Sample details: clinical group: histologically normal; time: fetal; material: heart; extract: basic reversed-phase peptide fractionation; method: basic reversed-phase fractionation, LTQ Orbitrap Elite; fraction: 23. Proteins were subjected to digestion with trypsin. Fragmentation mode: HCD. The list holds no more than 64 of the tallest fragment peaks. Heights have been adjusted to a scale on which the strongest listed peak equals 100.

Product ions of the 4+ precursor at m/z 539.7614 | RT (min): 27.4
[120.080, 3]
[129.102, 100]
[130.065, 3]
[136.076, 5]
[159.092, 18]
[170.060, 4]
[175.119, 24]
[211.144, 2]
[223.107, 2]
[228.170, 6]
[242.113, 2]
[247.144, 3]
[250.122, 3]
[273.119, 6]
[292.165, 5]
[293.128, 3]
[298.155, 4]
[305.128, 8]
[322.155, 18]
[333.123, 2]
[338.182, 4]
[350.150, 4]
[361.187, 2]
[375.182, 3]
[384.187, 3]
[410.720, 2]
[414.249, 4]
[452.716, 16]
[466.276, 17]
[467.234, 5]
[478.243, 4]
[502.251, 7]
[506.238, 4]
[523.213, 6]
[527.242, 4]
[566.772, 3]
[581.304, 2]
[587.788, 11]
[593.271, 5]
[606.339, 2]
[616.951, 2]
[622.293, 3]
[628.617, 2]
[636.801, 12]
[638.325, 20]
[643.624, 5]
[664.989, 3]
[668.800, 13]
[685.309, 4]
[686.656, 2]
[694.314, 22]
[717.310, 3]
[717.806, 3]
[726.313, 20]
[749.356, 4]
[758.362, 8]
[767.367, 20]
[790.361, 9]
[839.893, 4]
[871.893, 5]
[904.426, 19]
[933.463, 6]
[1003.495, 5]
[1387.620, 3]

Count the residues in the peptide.
17 amino acid residues.

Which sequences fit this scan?
VKWYKDGM[+15.9949]EVHEGDKYR
Conf.: 0.98

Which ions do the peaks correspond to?
Y immonium 136.076 | W immonium 159.092 | y1 175.119 | b2-NH3 211.144 | b2 228.170 | YK internal 292.165 | WY-CO internal 322.155 | y2 338.182 | WY internal 350.150 | y6-H2O 2+ 375.182 | y6 2+ 384.187 | b6 2+ 410.720 | b3 414.249 | y7 2+ 452.716 | y3 466.276 | KWY internal 478.243 | y8 2+ 502.251 | y13 3+ 527.242 | y9 2+ 566.772 | y4 581.304 | WYKD internal 593.271 | KWYK internal 606.339 | y11-CH4SO 2+ 636.801 | y5 638.325 | y15 3+ 643.624 | y11 2+ 668.800 | y12-CH4SO 2+ 694.314 | y12-H2O 2+ 717.310 | y12-NH3 2+ 717.806 | y12 2+ 726.313 | y6-H2O 749.356 | y13-CH4SO 2+ 758.362 | y6 767.367 | y13 2+ 790.361 | y14-CH4SO 2+ 839.893 | y14 2+ 871.893 | y7 904.426 | y8 1003.495 | y12-CH4SO 1387.620

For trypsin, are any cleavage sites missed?
Missed sites: 3, after K2, K5 and K15.

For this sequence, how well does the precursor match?
theoretical_mz=539.7612; error=+0.4 ppm.